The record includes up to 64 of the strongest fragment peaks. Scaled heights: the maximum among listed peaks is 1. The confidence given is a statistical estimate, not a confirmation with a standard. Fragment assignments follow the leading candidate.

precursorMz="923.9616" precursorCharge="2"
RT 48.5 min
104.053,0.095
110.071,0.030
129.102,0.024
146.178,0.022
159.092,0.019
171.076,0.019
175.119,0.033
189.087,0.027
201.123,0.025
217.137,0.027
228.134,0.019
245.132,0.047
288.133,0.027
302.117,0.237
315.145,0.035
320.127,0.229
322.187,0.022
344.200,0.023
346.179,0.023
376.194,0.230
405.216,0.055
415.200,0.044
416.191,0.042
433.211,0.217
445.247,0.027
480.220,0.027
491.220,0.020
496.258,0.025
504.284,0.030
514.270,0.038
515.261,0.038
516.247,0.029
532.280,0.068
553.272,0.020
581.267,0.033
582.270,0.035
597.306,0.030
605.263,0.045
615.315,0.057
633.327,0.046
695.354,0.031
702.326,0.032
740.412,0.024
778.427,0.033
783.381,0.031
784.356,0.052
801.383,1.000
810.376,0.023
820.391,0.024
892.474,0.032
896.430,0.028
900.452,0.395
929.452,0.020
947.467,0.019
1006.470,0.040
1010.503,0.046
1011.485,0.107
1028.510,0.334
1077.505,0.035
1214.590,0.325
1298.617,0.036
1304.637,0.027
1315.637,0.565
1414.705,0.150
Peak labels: 175.119 (y1 +R); 376.194 (y4 +GGS); 491.220 (y5 +D); 605.263 (y6 +N); 801.383 (y8 +PV); 900.452 (y9 +V); 1028.510 (y10 +Q); 1214.590 (y11 +W); 1315.637 (y12 +T); 1414.705 (y13 +V); 189.087 (b2 +ST); 320.127 (b3 +M); 433.211 (b4 +L); 532.280 (b5 +V); 633.327 (b6 +T); 947.467 (b8 +WQ); 783.381 (y8-H2O); 784.356 (y8-NH3); 1010.503 (y10-H2O); 1011.485 (y10-NH3); 1298.617 (y12-NH3); 171.076 (b2-H2O); 302.117 (b3-H2O); 415.200 (b4-H2O); 514.270 (b5-H2O); 615.315 (b6-H2O); 929.452 (b8-H2O); 405.216 (a4); 504.284 (a5); 201.123 (int VT); 217.137 (int ML-CO); 228.134 (int QV); 245.132 (int ML); 288.133 (int TW); 315.145 (int WQ); 344.200 (int MLV); 346.179 (int TML); 416.191 (int TWQ); 445.247 (int TMLV); 515.261 (int VTWQ); 104.053 (immonium M); 159.092 (immonium W)
Proposed sequence: STMLVTWQVPVNDGGSR
How sure: secure, 99%
Modifications: none; Formula: C79H127N23O26S; Theoretical neutral mass: 1845.9043 Da; Precursor error: +2.3 ppm; Share of listed intensity explained: 89%; Protein: Titin (TTN, Q8WZ42); Protein positions: 26528-26544; Observed mass: 1845.909 Da; Order not fixed by the main ion series: S1-T2, P10-V11, G14-S16

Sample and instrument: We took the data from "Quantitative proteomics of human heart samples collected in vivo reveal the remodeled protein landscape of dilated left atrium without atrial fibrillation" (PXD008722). Sample origin: Homo sapiens. Conditions of this sample: material: right atrium biopsy; clinical group: mitral valve regurgitation; fraction: 5. Digestion protease: trypsin. Spectra were acquired by HCD fragmentation; the instrument was Q Exactive.